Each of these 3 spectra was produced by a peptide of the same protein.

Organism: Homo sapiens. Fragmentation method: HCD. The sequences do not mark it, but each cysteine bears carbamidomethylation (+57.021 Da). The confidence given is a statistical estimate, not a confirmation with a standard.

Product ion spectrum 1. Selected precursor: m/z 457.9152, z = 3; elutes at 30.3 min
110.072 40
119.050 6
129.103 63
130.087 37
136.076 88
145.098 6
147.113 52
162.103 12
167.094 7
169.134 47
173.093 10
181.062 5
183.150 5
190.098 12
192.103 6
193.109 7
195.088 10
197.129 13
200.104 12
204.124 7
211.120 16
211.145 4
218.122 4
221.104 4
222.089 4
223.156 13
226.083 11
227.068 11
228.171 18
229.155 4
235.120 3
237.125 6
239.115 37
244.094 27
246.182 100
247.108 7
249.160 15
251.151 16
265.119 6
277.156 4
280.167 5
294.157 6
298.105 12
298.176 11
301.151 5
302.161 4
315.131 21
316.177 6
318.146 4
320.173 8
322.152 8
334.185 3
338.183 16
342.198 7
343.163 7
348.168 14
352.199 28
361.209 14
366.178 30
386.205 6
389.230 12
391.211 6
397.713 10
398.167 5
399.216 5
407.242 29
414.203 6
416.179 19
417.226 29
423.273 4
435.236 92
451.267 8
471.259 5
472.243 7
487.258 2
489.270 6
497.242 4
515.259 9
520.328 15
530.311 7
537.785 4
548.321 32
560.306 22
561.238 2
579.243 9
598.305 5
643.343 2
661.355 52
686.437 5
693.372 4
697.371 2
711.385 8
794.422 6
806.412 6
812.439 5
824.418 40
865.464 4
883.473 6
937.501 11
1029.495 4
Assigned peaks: y1 +K (147.113), y2 +V (246.182), y3 +D (361.209), y4 +Q (489.270), y5 +A (560.306), y6 +T (661.355), y7 +Y (824.418), y8 +I (937.501), y9²⁺ +H (537.785), b2 +PV (197.129), b3 +T (298.176), b4 +H (435.236), b4²⁺ (218.122), b5 +I (548.321), b6 +Y (711.385), b7 +T (812.439), b8 +A (883.473), y1-H2O (129.103), y1-NH3 (130.087), y2-H2O (228.171), y2-NH3 (229.155), y4-H2O (471.259), y4-NH3 (472.243), y6-H2O (643.343), y7-H2O (806.412), b3-H2O (280.167), b4-H2O (417.226), b5-H2O (530.311), b6-H2O (693.372), b7-H2O (794.422), b7-H2O²⁺ (397.713), b8-H2O (865.464), a2 (169.134), a4 (407.242), a5 (520.328), int. TA-CO (145.098), int. TA (173.093), int. AQ (200.104), int. TH-CO (211.120), int. TH-H2O (221.104), int. HI-CO (223.156), int. YT-CO (237.125), int. TH (239.115), int. QD (244.094), int. YT-H2O (247.108), int. IY-CO (249.160), int. HI (251.151), int. YT (265.119), int. IY (277.156), int. TAQ (301.151), int. AQD (315.131), int. VTH-H2O (320.173), int. VTH (338.183), int. QDV (343.163), int. THI (352.199), int. TAQD (416.179), int. VTHI (451.267), int. THIY (515.259), Imm-H (110.072), Imm-Y (136.076)
Possible sequences:
1. PVTHIYTAQDVK (near certain, 99%)

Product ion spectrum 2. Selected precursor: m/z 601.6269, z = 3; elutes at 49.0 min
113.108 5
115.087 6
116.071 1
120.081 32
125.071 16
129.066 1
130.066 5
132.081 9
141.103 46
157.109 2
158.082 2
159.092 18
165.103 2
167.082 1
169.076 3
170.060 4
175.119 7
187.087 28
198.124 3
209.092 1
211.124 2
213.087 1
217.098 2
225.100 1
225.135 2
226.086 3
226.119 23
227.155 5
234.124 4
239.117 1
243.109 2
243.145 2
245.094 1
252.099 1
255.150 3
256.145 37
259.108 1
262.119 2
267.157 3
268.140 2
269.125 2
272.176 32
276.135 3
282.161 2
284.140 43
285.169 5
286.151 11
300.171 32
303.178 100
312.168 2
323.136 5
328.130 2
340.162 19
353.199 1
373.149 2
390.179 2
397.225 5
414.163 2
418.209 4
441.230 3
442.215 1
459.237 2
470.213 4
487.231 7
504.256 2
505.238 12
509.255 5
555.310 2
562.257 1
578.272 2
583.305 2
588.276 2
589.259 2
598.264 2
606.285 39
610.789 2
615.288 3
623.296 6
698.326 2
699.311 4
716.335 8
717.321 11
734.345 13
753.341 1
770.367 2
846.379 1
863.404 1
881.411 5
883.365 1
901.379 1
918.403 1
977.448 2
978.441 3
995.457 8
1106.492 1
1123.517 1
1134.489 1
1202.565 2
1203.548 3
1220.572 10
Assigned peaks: y1 +R (175.119), y2 +Q (303.178), y3 +D (418.209), y4 +S (505.238), y5 +T (606.285), y6 +Q (734.345), y7 +F (881.411), y8 +N (995.457), y9 +Q (1123.517), y9²⁺ (562.257), y10 +P (1220.572), y10²⁺ (610.789), b2 +LW (300.171), b3 +P (397.225), b4 +W (583.305), y1-H2O (157.109), y2-H2O (285.169), y2-NH3 (286.151), y4-H2O (487.231), y5-H2O (588.276), y5-NH3 (589.259), y6-H2O (716.335), y6-NH3 (717.321), y7-H2O (863.404), y8-H2O (977.448), y9-NH3 (1106.492), y10-H2O (1202.565), y10-NH3 (1203.548), b2-H2O (282.161), a2 (272.176), a4 (555.310), int. PQ-CO (198.124), int. PQ (226.119), int. NF-CO (234.124), int. QN (243.109), int. WP-CO (256.145), int. NF (262.119), int. FQ (276.135), int. WP (284.140), int. PQN (340.162), int. QNF (390.179), int. PWPQ (509.255), int. PQNFQ (615.288), int. PWPQN (623.296), int. PWPQNF (770.367), Imm-F (120.081), Imm-W (159.092)
Possible sequences:
1. LWPWPQNFQTSDQR (near certain, 98%)

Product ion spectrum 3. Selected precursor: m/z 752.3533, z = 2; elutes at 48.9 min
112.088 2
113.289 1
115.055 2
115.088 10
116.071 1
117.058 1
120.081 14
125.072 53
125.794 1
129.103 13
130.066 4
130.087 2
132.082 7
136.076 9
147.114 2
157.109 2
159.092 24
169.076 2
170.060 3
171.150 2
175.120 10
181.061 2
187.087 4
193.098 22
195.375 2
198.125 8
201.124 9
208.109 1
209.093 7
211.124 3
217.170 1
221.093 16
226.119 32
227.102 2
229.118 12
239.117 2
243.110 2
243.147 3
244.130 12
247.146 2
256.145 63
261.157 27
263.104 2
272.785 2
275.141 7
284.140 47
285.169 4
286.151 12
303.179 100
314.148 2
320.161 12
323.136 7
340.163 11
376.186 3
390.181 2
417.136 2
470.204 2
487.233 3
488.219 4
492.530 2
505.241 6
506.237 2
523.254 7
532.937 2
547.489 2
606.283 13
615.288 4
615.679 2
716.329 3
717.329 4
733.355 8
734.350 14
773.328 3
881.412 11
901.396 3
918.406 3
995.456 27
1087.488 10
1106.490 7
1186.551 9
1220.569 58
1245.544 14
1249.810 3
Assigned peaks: y1 +R (175.120), y2 +Q (303.179), y4 +SD (505.241), y5 +T (606.283), y6 +Q (734.350), y7 +F (881.412), y8 +N (995.456), y10 +PQ (1220.569), b2 +PW (284.140), y1-H2O (157.109), y2-H2O (285.169), y2-NH3 (286.151), y4-H2O (487.233), y6-H2O (716.329), y9-NH3 (1106.490), a2 (256.145), int. PQ-CO (198.125), int. PQ (226.119), int. QN (243.110), int. PQN (340.163), int. QNF (390.181), int. PQNFQ (615.288), Imm-R-NH3 (112.088), Imm-F (120.081), Imm-W (159.092)
Possible sequences:
1. PWPQNFQTSDQR (near certain, 99%)

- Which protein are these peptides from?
  Beta-hexosaminidase subunit alpha (HEXA, P06865).

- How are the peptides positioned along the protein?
  LWPWPQNFQTSDQR (23-36), PWPQNFQTSDQR (25-36), PVTHIYTAQDVK (229-240).

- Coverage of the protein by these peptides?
  26/529 residues (5%).